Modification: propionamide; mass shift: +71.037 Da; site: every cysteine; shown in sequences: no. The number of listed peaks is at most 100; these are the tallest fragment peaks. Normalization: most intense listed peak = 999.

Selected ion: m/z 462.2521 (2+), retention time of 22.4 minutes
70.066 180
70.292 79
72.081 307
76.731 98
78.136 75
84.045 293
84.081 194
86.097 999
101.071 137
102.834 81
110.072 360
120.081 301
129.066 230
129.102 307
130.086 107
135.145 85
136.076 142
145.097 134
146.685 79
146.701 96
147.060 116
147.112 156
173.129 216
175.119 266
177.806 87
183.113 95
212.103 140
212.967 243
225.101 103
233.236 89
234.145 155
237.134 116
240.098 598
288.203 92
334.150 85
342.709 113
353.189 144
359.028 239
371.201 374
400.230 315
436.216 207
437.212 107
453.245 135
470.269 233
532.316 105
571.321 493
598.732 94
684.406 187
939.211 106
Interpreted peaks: 72.081 is immonium V | 84.045 is a1+ | 84.081 is immonium K-NH3 | 86.097 is immonium L/I | 101.071 is immonium Q | 110.072 is immonium H | 129.102 is y1-H2O+ | 130.086 is y1-NH3+ | 147.112 is y1+ | 212.103 is a2+ | 234.145 is y2+ | 237.134 is VH internal | 240.098 is b2+ | 342.709 is y6++ | 353.189 is y3-H2O+ | 371.201 is y3+ | 436.216 is b4-H2O+ | 437.212 is b4-NH3+ | 453.245 is precursor-H2O++ | 470.269 is y4+ | 571.321 is y5+ | 684.406 is y6+
Candidate peptides:
1. (-17.03)-QQLTVHSK (0.99)
Intensity explained: 60%; Cleavages seen: 6 of 7; Protein: Talin 1 (TLN1, A0AAA9RW41); Location: 2284-2291; Taxon: Bos taurus; Observed mass: 922.490 Da; Order not fixed by the main ion series: Q1-Q2

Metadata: Sample species: Bos taurus. Experimental condition: strain: German Holstein; material: kidney cortex and medulla; medium: total mixed ration, 15% crude protein. Proteolytic enzyme: trypsin. Mass spectrometer: Q Exactive HF.